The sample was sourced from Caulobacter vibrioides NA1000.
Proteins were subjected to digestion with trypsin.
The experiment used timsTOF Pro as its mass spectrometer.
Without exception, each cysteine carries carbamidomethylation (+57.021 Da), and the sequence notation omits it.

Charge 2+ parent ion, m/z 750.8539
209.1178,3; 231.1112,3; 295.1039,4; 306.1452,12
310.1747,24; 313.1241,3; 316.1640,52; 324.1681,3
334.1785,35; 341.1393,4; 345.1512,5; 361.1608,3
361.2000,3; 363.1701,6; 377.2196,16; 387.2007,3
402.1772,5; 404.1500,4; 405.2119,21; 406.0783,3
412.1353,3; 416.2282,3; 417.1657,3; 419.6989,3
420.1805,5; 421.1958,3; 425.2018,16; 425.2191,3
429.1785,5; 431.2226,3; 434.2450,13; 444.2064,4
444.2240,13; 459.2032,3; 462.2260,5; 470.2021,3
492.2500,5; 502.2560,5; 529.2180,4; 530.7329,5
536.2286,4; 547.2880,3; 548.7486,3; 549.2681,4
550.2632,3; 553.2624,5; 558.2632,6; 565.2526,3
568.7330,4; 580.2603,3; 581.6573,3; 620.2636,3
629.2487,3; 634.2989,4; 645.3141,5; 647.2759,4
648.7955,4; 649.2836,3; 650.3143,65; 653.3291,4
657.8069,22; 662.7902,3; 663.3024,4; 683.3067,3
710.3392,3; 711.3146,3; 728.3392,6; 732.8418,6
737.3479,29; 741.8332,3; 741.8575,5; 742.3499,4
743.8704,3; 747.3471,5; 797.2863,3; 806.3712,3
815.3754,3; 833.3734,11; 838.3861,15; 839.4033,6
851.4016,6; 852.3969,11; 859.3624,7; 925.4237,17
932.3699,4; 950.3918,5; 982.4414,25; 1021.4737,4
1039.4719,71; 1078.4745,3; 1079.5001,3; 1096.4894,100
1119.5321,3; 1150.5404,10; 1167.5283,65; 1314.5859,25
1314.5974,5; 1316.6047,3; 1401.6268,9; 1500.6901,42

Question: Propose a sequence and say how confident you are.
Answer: VSFAGGGSTSPQDYK
P(correct): 99%

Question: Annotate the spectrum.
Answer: 1096.4894: y11; 1039.4719: y10; 650.3143: y5; 1167.5283: y12; 316.1640: b3-18; 1500.6901: parent; 334.1785: b3; 737.3479: y6; 982.4414: y9; 310.1747: y2; 657.8069: y13^2; 405.2119: b4; 925.4237: y8; 425.2018: y3; 377.2196: a4; 838.3861: y7; 444.2240: b5-18; 306.1452: internal-SFA; 833.3734: b10-18; 1401.6268: y14; 558.2632: b7-18; 851.4016: b10; 741.8575: parent-18^2; 462.2260: b5; 553.2624: y4; 1314.5974: y13; 663.3024: b8; 536.2286: y4-17; 742.3499: parent-17^2; 648.7955: y13-18^2; 1021.4737: y10-18; 387.2007: b4-18; 1078.4745: y11-18; 548.7486: y11^2; 649.2836: y13-17^2; 419.6989: y7^2